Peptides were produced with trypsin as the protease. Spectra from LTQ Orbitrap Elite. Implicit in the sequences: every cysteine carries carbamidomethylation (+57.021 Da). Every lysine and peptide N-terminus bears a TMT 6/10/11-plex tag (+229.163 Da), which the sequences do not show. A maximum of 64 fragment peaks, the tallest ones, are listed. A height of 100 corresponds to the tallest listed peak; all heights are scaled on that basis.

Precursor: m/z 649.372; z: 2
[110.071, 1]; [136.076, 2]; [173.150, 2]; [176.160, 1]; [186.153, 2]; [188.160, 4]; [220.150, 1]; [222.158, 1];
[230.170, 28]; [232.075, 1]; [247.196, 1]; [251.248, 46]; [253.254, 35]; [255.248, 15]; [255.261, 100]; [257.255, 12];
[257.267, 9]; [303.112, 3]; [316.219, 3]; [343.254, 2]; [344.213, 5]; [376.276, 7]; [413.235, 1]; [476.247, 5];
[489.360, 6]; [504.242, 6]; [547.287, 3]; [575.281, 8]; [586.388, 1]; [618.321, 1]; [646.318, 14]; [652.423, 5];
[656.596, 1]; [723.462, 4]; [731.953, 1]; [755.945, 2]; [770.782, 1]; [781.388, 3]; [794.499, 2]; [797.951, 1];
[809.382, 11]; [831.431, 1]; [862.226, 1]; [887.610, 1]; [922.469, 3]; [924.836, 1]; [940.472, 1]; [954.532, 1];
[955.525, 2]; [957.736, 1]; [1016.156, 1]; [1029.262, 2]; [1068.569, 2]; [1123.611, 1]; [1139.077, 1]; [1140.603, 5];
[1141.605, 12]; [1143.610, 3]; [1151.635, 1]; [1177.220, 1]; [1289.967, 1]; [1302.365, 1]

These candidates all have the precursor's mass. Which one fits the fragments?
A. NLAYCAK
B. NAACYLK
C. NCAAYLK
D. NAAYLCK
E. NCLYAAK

C: NCAAYLK. Count the b and y ions that match: 4 for A, 8 for B, 12 for C, 4 for D and 6 for E.

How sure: secure
Marked peaks:
230.170: cleaved tag
646.318: b4
809.382: b5
575.281: b3
376.276: y1
504.242: b2
489.360: y2
652.423: y3
344.213: b1
476.247: a2
723.462: y4
316.219: a1
781.388: a5
303.112: int. CAA
922.469: b6
547.287: a3
794.499: y5
136.076: Imm-Y
954.532: y6
618.321: a4